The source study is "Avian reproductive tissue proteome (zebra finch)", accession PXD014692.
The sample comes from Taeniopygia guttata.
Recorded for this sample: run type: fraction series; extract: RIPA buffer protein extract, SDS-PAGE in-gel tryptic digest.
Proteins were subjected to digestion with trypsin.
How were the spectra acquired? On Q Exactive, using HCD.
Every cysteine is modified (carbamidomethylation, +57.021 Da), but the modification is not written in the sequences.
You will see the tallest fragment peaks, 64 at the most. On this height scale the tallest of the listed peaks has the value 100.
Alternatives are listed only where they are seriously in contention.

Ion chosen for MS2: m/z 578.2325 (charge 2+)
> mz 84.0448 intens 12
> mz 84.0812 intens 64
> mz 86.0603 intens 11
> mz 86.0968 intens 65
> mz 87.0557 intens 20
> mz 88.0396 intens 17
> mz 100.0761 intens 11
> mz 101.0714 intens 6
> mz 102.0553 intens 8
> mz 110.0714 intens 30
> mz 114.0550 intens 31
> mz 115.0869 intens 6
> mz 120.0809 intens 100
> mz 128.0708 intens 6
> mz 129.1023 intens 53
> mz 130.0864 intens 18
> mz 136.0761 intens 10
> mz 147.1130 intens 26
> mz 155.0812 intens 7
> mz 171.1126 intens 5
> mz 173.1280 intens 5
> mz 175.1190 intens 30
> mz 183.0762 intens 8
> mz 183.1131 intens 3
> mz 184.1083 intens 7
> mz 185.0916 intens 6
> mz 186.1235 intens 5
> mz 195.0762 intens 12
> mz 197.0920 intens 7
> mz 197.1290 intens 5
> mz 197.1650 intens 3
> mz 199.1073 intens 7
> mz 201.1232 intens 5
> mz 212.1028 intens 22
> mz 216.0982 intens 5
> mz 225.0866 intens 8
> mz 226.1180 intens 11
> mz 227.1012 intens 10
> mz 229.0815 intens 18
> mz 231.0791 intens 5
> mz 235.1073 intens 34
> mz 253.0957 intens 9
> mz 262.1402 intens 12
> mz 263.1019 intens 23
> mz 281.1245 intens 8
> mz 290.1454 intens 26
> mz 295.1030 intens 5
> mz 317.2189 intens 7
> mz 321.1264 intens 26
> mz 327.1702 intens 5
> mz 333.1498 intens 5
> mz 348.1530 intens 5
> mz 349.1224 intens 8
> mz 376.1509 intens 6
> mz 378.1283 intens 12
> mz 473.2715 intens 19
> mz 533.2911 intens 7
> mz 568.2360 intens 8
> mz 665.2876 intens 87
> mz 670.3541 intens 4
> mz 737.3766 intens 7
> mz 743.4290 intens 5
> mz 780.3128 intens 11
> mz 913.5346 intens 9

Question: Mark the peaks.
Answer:
y1 175.12
y2 290.15
y4 568.24
y5 665.29
y5++ 333.15
y6 780.31
b1 114.06
b2 229.08
b3 376.15
a1 86.06
a3 348.15
int(DFD) 378.13
imm D 88.04
imm F 120.08
imm Y 136.08

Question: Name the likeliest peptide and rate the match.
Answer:
* [Acetyl]-ADFDPYDDR: 99%

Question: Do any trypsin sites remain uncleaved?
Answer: None present.

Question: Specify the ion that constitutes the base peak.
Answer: The signal at m/z 120.0809 is annotated imm F: the immonium ion of phenylalanine.